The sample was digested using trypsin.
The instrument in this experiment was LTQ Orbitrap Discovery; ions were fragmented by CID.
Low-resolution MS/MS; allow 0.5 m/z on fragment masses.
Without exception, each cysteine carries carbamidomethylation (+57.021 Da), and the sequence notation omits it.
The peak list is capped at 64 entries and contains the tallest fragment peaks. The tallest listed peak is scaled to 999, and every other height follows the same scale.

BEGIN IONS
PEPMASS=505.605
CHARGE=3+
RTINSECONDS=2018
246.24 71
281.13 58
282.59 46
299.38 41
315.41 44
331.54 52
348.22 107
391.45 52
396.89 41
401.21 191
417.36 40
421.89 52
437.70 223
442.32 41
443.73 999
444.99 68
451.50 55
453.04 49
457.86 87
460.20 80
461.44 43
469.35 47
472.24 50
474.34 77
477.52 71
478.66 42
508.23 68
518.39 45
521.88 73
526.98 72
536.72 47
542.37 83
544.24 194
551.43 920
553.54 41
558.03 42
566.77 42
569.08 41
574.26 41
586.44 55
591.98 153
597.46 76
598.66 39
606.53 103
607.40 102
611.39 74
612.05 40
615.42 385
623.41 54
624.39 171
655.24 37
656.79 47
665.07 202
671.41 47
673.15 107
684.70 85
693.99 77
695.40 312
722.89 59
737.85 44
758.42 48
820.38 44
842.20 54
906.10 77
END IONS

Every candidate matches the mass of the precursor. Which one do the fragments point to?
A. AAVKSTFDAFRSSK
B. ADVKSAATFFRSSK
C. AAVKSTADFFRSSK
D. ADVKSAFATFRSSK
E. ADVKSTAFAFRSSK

Best fit: E
Looking at matched b and y ions, we get 8 for A, 9 for B, 7 for C, 9 for D and 14 for E.

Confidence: high
Labelled peaks: y12(3+) 443.73 | y10(2+) 551.43 | y11(2+) 615.42 | y6 695.40 | y12(2+) 665.07 | y5 624.39 | y6(2+) 348.22 | b7 673.15 | y11-H2O(2+) or y5-H2O 606.53 | b13(2+) 684.70 | y10-H2O(2+) 542.37 | y4-NH3 460.20 | b8 820.38